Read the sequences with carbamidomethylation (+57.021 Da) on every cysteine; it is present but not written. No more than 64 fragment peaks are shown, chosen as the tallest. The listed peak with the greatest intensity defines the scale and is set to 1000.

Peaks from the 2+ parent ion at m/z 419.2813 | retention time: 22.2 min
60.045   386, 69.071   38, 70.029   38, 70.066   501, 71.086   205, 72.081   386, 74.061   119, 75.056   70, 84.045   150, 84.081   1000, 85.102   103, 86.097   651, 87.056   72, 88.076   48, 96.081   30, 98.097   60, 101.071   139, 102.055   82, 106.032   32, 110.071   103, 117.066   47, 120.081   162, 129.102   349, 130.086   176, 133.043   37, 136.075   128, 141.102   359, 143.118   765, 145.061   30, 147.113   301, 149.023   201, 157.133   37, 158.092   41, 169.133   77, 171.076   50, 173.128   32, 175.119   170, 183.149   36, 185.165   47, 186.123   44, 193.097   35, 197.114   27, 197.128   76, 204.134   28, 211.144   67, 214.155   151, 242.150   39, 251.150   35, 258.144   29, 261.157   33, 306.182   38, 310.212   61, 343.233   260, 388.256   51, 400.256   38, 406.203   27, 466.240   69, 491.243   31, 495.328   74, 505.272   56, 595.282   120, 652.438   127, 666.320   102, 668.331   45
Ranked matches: no peptide assigned

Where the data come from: Recorded for this sample: genotype: wild type; material: liver. Enzyme: trypsin. Fragmentation by HCD.